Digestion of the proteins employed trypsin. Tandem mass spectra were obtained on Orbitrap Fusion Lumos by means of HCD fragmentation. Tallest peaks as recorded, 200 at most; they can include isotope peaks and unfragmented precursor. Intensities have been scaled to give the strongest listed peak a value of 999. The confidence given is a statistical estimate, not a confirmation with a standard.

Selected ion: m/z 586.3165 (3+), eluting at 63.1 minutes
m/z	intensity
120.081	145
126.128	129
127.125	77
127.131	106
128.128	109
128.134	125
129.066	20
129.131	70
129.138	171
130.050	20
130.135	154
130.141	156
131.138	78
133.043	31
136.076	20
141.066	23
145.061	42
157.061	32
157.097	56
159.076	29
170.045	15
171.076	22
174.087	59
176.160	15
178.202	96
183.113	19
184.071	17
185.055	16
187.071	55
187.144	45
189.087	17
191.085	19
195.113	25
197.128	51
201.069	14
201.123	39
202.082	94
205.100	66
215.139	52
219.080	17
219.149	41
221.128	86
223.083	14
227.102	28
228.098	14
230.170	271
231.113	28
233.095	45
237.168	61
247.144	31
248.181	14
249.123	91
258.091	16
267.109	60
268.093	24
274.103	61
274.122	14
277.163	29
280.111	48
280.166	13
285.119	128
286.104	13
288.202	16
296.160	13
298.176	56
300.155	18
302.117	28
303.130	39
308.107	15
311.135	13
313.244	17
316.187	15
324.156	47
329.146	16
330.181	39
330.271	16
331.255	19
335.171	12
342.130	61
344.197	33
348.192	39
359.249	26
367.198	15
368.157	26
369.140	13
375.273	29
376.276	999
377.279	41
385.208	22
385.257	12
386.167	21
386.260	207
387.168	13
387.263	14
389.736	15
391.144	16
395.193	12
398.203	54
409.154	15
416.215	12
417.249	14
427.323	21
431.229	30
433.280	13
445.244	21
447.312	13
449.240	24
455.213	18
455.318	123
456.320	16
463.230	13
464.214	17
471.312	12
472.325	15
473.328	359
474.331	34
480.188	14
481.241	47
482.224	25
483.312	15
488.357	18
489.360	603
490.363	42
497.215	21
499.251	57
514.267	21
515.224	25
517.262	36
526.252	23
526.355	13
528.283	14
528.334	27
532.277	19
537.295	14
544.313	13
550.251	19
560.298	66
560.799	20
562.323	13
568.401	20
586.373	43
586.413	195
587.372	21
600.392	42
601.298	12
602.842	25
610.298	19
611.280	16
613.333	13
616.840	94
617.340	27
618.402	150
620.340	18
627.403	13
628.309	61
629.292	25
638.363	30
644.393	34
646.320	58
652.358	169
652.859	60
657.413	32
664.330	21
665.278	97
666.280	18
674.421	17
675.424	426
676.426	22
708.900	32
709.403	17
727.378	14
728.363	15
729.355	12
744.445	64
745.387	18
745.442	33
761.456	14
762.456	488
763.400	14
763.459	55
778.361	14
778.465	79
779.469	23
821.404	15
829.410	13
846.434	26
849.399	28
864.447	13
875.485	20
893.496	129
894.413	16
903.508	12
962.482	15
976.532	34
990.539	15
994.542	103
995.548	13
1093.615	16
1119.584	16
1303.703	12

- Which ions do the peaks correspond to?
  120.081 is imm. F, 126.128 is reporter ion, 127.125 is reporter ion, 127.131 is reporter ion, 128.128 is reporter ion, 128.134 is reporter ion, 129.131 is reporter ion, 129.138 is reporter ion, 130.135 is reporter ion, 130.141 is reporter ion, 131.138 is reporter ion, 145.061 is SG internal, 159.076 is GE-28 internal, 171.076 is ST-18 internal, 174.087 is a2, 183.113 is VT-18 internal, 184.071 is b2-18, 185.055 is b2-17, 187.071 is GE internal, 187.144 is TL-28 internal, 189.087 is ST internal, 191.085 is MS-28 internal, 197.128 is TL-18 internal, 201.069 is MS-18 internal, 201.123 is VT internal, 202.082 is b2, 205.100 is TM-28 internal, 215.139 is TL internal, 219.080 is MS internal, 219.149 is FV-28 internal, 221.128 is TF-28 internal, 230.170 is cleaved tag, 231.113 is TF-18 internal, 233.095 is TM internal, 247.144 is FV internal, 249.123 is TF internal, 274.103 is SGE internal, 285.119 is b3-18, 286.104 is b3-17, 298.176 is TLT-18 internal, 300.155 is GEL internal, 303.130 is b3, 316.187 is TLT internal, 330.181 is TFV-18 internal, 348.192 is TFV internal, 359.249 is y1-17, 376.276 is y1, 377.279 is y1 13C, 398.203 is b4-18, 416.215 is b4, 449.240 is TFVT internal, 489.360 is y2, 490.363 is y2 13C, 499.251 is b5-18, 517.262 is b5, 600.392 is y3-18, 618.402 is y3, 646.320 is b6-18, 657.413 is y4-18, 664.330 is b6, 675.424 is y4, 676.426 is y4 13C, 744.445 is y5-18, 745.387 is b7-18, 762.456 is y5, 763.400 is b7, 763.459 is y5 13C, 846.434 is b8-18, 864.447 is b8, 875.485 is y6-18, 893.496 is y6, 976.532 is y7-18, 994.542 is y7, 995.548 is y7 13C, 1093.615 is y8

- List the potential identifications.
  NSTLTFVTMSGELK(tmt)
Confidence: very strong, 99%

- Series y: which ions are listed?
  y1, y2, y3, y4, y5, y6, y7 and y8.

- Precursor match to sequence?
  From the calculated m/z, 586.3166, an error of -0.2 ppm follows.